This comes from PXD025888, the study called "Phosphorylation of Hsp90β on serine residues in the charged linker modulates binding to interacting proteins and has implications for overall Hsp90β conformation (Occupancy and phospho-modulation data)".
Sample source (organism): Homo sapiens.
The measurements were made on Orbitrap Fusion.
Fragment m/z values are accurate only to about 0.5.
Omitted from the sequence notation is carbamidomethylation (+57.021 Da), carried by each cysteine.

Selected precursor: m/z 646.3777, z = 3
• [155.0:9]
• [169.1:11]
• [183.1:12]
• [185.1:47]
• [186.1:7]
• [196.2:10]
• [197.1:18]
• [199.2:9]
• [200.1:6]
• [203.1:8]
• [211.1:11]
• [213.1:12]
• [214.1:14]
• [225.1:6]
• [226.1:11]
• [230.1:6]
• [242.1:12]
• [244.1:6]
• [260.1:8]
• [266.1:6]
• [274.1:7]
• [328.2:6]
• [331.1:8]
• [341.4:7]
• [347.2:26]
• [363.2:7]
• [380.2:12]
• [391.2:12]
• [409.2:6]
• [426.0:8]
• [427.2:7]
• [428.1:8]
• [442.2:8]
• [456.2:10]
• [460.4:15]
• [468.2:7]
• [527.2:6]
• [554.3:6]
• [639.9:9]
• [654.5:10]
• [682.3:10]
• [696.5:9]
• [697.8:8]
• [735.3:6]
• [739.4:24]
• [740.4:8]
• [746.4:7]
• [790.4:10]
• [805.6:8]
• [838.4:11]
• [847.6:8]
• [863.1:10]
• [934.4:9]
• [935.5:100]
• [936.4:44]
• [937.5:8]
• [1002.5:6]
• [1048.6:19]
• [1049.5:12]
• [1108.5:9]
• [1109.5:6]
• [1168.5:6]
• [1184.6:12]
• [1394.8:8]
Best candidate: VLDSGAPIK[Label:13C(6)15N(2)]IPVGPETLGR[Label:13C(6)15N(4)] 0.99
Formula: C74[13C]12H147N17[15N]6O26
Mass error: +0.0 ppm
Cleavages seen: 12 of 18
From protein: ATP synthase F(1) complex subunit beta, mitochondrial (ATP5F1B, P06576)
Organism: Homo sapiens
Measured neutral mass: 1936.111 Da
Marked peaks:
• [155.0:9] <?>
• [169.1:11] <?>
• [183.1:12] <?>
• [185.1:47] <y1>
• [186.1:7] <?>
• [196.2:10] <?>
• [197.1:18] <?>
• [199.2:9] <?>
• [200.1:6] <?>
• [203.1:8] <?>
• [211.1:11] <?>
• [213.1:12] <b2>
• [214.1:14] <?>
• [225.1:6] <y2-17>
• [226.1:11] <?>
• [230.1:6] <?>
• [242.1:12] <y2>
• [244.1:6] <?>
• [260.1:8] <?>
• [266.1:6] <?>
• [274.1:7] <?>
• [328.2:6] <b3>
• [331.1:8] <?>
• [341.4:7] <?>
• [347.2:26] <?>
• [363.2:7] <?>
• [380.2:12] <?>
• [391.2:12] <?>
• [409.2:6] <?>
• [426.0:8] <?>
• [427.2:7] <?>
• [428.1:8] <?>
• [442.2:8] <?>
• [456.2:10] <y4>
• [460.4:15] <?>
• [468.2:7] <y9^2>
• [527.2:6] <?>
• [554.3:6] <?>
• [639.9:9] <?>
• [654.5:10] <?>
• [682.3:10] <y6>
• [696.5:9] <?>
• [697.8:8] <y13^2>
• [735.3:6] <b8-18>
• [739.4:24] <y7>
• [740.4:8] <y7 isotope>
• [746.4:7] <?>
• [790.4:10] <?>
• [805.6:8] <y16^2>
• [838.4:11] <y8>
• [847.6:8] <?>
• [863.1:10] <y17^2>
• [934.4:9] <?>
• [935.5:100] <y9>
• [936.4:44] <y9 isotope>
• [937.5:8] <?>
• [1002.5:6] <b10>
• [1048.6:19] <y10>
• [1049.5:12] <y10 isotope>
• [1108.5:9] <?>
• [1109.5:6] <?>
• [1168.5:6] <?>
• [1184.6:12] <y11>
• [1394.8:8] <y13>